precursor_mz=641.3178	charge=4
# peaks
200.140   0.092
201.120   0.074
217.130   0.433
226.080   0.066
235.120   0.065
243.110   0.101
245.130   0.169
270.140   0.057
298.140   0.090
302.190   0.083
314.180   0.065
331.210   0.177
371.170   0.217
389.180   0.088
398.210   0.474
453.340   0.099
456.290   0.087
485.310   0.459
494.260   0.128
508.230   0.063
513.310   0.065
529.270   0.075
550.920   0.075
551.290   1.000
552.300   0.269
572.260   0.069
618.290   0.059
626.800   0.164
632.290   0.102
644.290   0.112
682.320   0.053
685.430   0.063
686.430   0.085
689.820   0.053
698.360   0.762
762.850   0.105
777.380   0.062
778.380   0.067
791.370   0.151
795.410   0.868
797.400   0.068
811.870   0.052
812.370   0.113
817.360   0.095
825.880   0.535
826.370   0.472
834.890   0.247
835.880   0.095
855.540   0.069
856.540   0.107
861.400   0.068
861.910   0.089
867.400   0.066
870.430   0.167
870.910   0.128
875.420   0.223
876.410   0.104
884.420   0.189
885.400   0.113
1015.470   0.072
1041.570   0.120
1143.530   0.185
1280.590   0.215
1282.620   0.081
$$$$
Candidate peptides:
- KREDDNSGIQHPFGSVPFGYGVR (0.99)
Mods: none
Chemical formula: C113H168N34O35
Mass error: +0.4 ppm
Matched intensity: 57%
Bond coverage: 12 of 22
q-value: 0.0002
Measured neutral mass: 2561.242 Da
Order taken from the database: K1-D4, N6-I9, P12-F13, G19-Y20, G21-R23
Peak assignments:
m/z 235.120: int(HP)
m/z 314.180: y3-NH3
m/z 331.210: y3
m/z 389.180: int(PFGS)
m/z 398.210: y7++
m/z 529.270: b4
m/z 551.290: y5
m/z 632.290: b11-NH3++
m/z 644.290: b5
m/z 698.360: y6
m/z 762.850: b13++
m/z 778.380: y7-NH3
m/z 791.370: b14++
m/z 795.410: y7
m/z 825.880: b15-H2O++
m/z 826.370: b15-NH3++
m/z 834.890: b15++
m/z 875.420: b16-H2O++
m/z 884.420: b16++
m/z 1015.470: b9
m/z 1143.530: b10
m/z 1280.590: b11

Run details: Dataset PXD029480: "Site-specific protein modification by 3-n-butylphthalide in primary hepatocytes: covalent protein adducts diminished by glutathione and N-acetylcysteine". Biological source: Rattus norvegicus. Proteins were digested with trypsin. Recorded on Q Exactive HF-X.